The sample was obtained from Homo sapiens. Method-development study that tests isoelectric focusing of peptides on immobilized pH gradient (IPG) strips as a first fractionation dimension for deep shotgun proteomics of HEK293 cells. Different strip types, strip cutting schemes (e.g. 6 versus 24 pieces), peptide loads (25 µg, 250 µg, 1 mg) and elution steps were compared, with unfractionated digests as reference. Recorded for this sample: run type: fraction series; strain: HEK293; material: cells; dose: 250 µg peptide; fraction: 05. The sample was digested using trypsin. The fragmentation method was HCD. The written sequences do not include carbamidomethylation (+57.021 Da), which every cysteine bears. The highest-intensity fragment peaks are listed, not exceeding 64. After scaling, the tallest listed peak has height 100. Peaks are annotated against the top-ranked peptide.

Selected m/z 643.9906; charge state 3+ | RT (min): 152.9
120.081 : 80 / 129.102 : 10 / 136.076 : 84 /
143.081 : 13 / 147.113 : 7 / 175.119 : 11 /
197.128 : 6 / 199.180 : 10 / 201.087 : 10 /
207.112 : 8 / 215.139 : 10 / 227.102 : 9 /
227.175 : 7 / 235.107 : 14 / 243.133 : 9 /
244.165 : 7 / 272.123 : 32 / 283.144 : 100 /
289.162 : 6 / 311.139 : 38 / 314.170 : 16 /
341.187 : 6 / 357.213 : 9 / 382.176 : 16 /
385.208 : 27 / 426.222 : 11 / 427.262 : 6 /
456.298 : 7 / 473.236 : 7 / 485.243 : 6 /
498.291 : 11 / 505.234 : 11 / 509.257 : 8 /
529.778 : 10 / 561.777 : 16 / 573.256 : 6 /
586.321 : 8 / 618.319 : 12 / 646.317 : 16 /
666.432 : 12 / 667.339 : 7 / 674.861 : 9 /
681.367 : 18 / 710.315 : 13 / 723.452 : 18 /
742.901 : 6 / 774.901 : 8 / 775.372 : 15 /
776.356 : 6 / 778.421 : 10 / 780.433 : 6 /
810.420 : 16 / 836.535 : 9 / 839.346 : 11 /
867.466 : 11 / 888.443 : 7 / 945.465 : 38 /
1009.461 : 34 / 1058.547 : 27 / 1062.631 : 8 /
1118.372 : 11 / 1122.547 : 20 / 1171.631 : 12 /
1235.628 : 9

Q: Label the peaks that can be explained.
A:
- y1 +R, 175.119
- y2 +N, 289.162
- y3 +H, 426.222
- y4 +M[Oxidation], 573.256
- y5 +H, 710.315
- y8 +GLE, 1009.461
- y8^2, 505.234
- y9 +L, 1122.547
- y9^2, 561.777
- y10 +I, 1235.628
- y10^2, 618.319
- y11^2 +I, 674.861
- y13^2 +AE, 774.901
- y14^2 +A, 810.420
- b2 +FY, 311.139
- b3 +A, 382.176
- y4-CH4SO, 509.257
- y5-CH4SO, 646.317
- y7-CH4SO, 888.443
- y8-CH4SO, 945.465
- y8-CH4SO^2, 473.236
- y9-CH4SO, 1058.547
- y9-CH4SO^2, 529.778
- y10-CH4SO, 1171.631
- y10-CH4SO^2, 586.321
- y13-CH4SO^2, 742.901
- y14-CH4SO^2, 778.421
- a2, 283.144
- int(AA), 143.081
- int(II-CO), 199.180
- int(AE), 201.087
- int(YA-CO), 207.112
- int(EI-CO), 215.139
- int(II), 227.175
- int(YA), 235.107
- int(EI), 243.133
- int(AAE), 272.123
- int(AEI), 314.170
- int(AAEI), 385.208
- Imm-F, 120.081
- Imm-Y, 136.076

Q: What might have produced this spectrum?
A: FYAAEIILGLEHM[Oxidation]HNR
Conf.: 99%

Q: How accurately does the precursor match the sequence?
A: A theoretical m/z of 643.9928 puts the error at -3.5 ppm.